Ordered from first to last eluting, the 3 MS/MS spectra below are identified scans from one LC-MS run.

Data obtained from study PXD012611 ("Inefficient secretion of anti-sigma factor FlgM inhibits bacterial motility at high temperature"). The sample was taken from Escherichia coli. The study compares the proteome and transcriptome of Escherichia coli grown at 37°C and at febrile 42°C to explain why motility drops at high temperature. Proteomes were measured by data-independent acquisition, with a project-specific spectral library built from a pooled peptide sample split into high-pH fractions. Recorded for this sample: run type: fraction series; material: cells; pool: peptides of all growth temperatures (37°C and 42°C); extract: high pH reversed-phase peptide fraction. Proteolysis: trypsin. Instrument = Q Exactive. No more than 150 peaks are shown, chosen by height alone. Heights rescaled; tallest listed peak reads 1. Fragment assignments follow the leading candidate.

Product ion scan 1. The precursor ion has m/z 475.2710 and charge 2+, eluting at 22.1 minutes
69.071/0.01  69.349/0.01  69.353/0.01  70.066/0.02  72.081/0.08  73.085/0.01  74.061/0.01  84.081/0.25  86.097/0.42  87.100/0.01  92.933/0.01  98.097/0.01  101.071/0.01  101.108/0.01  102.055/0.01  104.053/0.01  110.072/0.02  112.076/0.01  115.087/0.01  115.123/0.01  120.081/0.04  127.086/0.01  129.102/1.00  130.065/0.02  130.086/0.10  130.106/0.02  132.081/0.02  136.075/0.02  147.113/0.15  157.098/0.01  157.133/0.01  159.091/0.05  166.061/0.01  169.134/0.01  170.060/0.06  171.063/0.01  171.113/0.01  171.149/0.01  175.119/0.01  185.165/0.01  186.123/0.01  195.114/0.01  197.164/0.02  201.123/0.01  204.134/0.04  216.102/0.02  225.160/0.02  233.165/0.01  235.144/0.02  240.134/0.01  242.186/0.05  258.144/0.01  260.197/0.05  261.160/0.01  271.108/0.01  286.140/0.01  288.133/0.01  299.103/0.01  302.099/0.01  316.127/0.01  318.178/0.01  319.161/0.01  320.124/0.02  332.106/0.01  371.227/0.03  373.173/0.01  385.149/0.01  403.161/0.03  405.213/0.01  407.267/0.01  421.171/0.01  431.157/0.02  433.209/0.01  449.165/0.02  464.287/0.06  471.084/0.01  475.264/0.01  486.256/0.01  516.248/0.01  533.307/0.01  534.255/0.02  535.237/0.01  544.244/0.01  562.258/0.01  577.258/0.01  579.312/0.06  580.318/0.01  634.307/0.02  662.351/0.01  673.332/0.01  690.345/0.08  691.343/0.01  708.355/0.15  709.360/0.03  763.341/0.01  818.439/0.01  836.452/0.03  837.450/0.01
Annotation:
| m/z | ion |
|---|---|
| 129.102 | y1-H2O |
| 86.097 | imm(L/I) |
| 84.081 | imm(K-NH3) |
| 147.113 | y1 |
| 130.086 | y1-NH3 |
| 72.081 | imm(V) |
| 690.345 | b6 |
| 242.186 | y2-H2O |
| 260.197 | y2 |
| 120.081 | imm(F) |
| 130.106 | y1-H2O 13C |
| 101.108 | a1 |
| 87.100 | imm(L/I) 13C |
| 102.055 | imm(E) |
| 691.343 | b6 13C |
| 673.332 | b6-NH3 |
| 662.351 | a6 |
| 186.123 | b2 |
| 73.085 | imm(V) 13C |
Candidate peptides: {"KGFEEVLK": 0.85}
Molecular formula: C44H72N10O13; Theoretical neutral mass: 948.5280 Da; Order not shown by the fragments: K1-G2, F3-V6

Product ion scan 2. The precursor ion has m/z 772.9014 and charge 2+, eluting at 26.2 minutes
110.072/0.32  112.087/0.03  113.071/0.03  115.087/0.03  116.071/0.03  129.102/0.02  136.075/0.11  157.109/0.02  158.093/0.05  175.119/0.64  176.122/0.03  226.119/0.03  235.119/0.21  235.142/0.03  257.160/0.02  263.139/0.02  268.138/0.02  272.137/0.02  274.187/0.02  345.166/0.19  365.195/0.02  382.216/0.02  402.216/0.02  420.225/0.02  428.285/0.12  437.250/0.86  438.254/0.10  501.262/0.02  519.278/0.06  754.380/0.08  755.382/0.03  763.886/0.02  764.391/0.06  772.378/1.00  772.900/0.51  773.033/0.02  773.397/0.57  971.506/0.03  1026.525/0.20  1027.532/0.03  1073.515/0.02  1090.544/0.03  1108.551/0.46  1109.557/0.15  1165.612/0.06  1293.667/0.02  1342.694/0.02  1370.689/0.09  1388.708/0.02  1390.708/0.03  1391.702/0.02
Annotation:
| m/z | ion |
|---|---|
| 437.250 | y3 |
| 175.119 | y1 |
| 773.397 | parent 2+ 13C |
| 772.900 | parent 2+ |
| 1108.551 | b9 |
| 110.072 | imm(H) |
| 235.119 | b2 |
| 1026.525 | y8 |
| 345.166 | b3-H2O |
| 1109.557 | b9 13C |
| 136.075 | imm(Y) |
| 438.254 | y3 13C |
| 1370.689 | b11 |
| 519.278 | b4 |
| 764.391 | parent-NH3 2+ |
| 158.093 | y1-NH3 |
| 1027.532 | y8 13C |
| 226.119 | PQ internal |
| 1390.708 | y11-NH3 |
| 1090.544 | b9-H2O |
| 112.087 | imm(R-NH3) |
| 176.122 | y1 13C |
| 235.142 | YV-CO internal |
| 1391.702 | y11-NH3 13C |
| 1293.667 | y10-NH3 |
| 263.139 | YV internal |
| 1342.694 | a11 |
| 157.109 | y1-H2O |
| 257.160 | y2-NH3 |
| 420.225 | y3-NH3 |
| 274.187 | y2 |
| 382.216 | PQR internal |
Candidate peptides: {"HPQRPYTLDYVR": 0.90}
Molecular formula: C70H105N21O19; Theoretical neutral mass: 1543.7896 Da; Order not shown by the fragments: H1-P2, Q3-R4, P5-D9

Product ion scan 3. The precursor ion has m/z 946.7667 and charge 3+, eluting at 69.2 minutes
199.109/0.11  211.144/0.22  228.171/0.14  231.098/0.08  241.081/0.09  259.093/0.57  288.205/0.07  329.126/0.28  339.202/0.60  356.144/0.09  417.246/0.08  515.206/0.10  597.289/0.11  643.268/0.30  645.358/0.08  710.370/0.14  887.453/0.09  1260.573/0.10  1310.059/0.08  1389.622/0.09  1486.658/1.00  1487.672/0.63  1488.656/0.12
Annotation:
| m/z | ion |
|---|---|
| 1486.658 | y12 |
| 1487.672 | y12 13C |
| 339.202 | PLQ internal |
| 259.093 | b2 |
| 643.268 | PAC[Carbamidomethyl]WQ internal |
| 329.126 | PAC[Carbamidomethyl] internal |
| 211.144 | IP internal |
| 710.370 | b6 |
| 515.206 | PAC[Carbamidomethyl]W internal |
| 1260.573 | y10 |
| 241.081 | b2-H2O |
| 887.453 | y7 |
| 356.144 | PEE internal |
| 1389.622 | y11 |
| 645.358 | y5 |
| 417.246 | y3 |
| 231.098 | a2 |
| 288.205 | y2 |
Candidate peptides: {"EEIPLQPAC[Carbamidomethyl]WQPEEDENQLDELR": 0.90}
Molecular formula: C121H184N32O45S; Theoretical neutral mass: 2837.2814 Da; Order not shown by the fragments: I3-Q6, P7-Q11, E14-E16, N17-Q18, L19-D20, L22-R23